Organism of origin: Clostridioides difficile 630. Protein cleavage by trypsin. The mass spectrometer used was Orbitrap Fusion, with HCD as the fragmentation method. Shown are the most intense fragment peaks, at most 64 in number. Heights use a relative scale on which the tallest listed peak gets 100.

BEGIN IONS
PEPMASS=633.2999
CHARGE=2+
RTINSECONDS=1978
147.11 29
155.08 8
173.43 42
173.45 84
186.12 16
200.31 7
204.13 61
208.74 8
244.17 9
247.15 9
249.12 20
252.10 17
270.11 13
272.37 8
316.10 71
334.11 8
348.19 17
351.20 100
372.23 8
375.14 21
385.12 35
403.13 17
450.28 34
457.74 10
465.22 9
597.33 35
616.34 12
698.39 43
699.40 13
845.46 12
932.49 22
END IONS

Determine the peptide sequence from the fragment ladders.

For precursor m/z 633.2999 and charge 2+: neutral mass 1264.585 Da.

y fragments, read from the C-terminus, starting with one water and one proton (19.018):
y1 147.11: +128.09 = K
y2 204.13: +57.02 = G
y3 351.20: +147.07 = F
y4 450.28: +99.08 = V
y5 597.33: +147.05 = F
y6 698.39: +101.06 = T
y7 845.46: +147.07 = F
y8 932.49: +87.03 = S
Going from the last y ion to the whole peptide (MH+): 333.10 = a mass that would fit M(+15.99) + W

From these steps alone: <gap 333.10>SFTFVFGK.

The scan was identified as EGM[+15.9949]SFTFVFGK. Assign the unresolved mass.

Gap 333.10 -> EGM[+15.9949] (333.099)
Total: 1264.580 Da calculated, 1264.585 Da from the precursor.

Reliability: firm, 99%
Peaks accounted for:
147.11 y1
186.12 y2-H2O
204.13 y2
247.15 FV internal
249.12 FT internal
270.11 b3-CH4SO
316.10 b3-H2O
334.11 b3
348.19 TFV internal
351.20 y3
403.13 b4-H2O
450.28 y4
457.74 y8-H2O++
597.33 y5
698.39 y6
845.46 y7
932.49 y8